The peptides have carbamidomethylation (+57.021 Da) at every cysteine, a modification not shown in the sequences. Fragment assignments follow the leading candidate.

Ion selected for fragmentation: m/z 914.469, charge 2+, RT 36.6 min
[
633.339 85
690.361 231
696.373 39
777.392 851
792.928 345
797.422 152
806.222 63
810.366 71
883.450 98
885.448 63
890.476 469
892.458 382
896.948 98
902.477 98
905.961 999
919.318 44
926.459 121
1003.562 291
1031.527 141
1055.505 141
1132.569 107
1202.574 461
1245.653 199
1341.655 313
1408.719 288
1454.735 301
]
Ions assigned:
y6	696.37
y13^2	792.93
y7	797.42
b7-NH3	885.45
b7	902.48
prec-NH3^2	905.96
y8	926.46
b8	1031.53
y9	1055.51
b9	1132.57
y10	1202.57
b10	1245.65
y11-NH3	1341.66
b11	1408.72
y12-NH3	1454.74
Ranking:
1) NEIIRFEETLYGTSR, probability 99%
Mods: none; Monoisotopic mass: 1826.9163 Da; Bonds covered: 8 of 14; Order not shown by the fragments: N1-E2, I3-R5, G12-R15

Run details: The specimen is from Arabidopsis thaliana. Conditions of this sample: strain: Col-0; time: 2.5 weeks growth; medium: soil, 16 hour photoperiod. The proteins underwent trypsin digestion. Spectrometer: Q Exactive.